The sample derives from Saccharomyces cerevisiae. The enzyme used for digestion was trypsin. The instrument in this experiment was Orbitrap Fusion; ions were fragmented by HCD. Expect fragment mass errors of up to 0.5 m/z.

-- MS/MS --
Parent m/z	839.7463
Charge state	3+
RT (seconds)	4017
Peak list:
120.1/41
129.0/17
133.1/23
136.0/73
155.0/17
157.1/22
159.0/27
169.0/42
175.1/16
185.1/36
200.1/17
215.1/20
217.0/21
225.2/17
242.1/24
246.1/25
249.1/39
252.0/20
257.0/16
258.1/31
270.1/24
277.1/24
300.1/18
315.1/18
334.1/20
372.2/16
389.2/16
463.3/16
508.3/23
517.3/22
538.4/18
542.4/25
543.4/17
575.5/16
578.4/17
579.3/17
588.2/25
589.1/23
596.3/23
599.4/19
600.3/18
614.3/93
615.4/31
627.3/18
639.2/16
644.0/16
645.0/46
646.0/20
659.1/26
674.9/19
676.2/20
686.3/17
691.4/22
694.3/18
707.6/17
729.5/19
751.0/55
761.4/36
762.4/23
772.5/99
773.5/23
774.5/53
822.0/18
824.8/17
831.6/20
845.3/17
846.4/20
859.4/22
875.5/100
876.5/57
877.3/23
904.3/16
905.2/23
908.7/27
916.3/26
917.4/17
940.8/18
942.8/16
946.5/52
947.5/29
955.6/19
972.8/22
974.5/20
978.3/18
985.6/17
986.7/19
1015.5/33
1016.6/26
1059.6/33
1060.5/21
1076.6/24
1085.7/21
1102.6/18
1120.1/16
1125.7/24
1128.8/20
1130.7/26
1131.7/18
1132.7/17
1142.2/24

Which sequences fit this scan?
YDTHEQAAVC[+57.0215]IVALANFPFQGR[+10.0083]
Confidence in the match: firm, 99%

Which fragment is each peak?
F immonium = 120.1, Y immonium = 136.0, y1 = 185.1, y2-NH3 = 225.2, b9++ = 508.3, y4 = 517.3, y5 = 614.3, b11++ = 645.0, b12++ = 694.3, y6 = 761.4, y6 13C = 762.4, b15++ = 822.0, b7 = 845.3, y7 = 875.5, y7 13C = 876.5, b8 = 916.3, b8 13C = 917.4, y8 = 946.5, y8 13C = 947.5, b9 = 1015.5, b9 13C = 1016.6, y9 = 1059.6, y9 13C = 1060.5, y20++ = 1120.1, y10 = 1130.7, y10 13C = 1131.7

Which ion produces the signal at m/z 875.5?
m/z: 875.5 | Ion: y7 | Description: the last 7 residues (NFPFQGR), charge 1+